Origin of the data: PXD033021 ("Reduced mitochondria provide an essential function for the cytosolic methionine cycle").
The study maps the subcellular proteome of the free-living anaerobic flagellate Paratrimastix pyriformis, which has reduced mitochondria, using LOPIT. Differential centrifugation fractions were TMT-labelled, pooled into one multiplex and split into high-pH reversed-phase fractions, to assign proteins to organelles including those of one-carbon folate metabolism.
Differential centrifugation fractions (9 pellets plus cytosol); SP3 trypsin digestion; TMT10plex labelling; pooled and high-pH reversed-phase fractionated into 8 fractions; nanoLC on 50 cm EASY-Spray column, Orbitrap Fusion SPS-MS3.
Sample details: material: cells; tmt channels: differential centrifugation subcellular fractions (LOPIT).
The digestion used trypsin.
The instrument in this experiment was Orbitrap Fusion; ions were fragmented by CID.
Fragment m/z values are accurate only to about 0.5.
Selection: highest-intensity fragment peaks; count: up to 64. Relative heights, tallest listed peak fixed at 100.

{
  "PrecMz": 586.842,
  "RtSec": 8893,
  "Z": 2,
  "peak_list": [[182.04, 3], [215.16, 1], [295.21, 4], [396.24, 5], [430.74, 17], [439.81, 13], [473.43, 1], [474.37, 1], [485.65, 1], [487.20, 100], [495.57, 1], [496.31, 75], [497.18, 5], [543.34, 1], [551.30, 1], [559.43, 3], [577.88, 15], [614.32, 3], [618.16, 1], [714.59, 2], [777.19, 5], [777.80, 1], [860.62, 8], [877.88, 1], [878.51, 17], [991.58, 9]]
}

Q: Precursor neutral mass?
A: A neutral mass of 1171.669 Da follows from (m/z − 1.00728) × 2.

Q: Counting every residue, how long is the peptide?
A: 8 residues.

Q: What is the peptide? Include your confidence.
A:
  (tmt)-LSLAYTLY (99%)

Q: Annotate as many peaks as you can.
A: y1 = 182.04 | y2 = 295.21 | y3 = 396.24 | b3 = 543.34 | y4 = 559.43 | parent-H2O++ = 577.88 | b4 = 614.32 | b6-H2O = 860.62 | b6 = 878.51 | b7 = 991.58

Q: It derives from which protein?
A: Intraflagellar transport protein 122 homolog (PAPYR_6413, A0ABQ8UJX9), residues 1158 to 1165.

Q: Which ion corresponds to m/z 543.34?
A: The ion observed at m/z 543.34 is b3. It represents the first 3 residues (LSL), charge 1+.

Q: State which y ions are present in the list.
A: y1, y2, y3 and y4.

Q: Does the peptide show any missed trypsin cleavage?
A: Missed cleavages: none.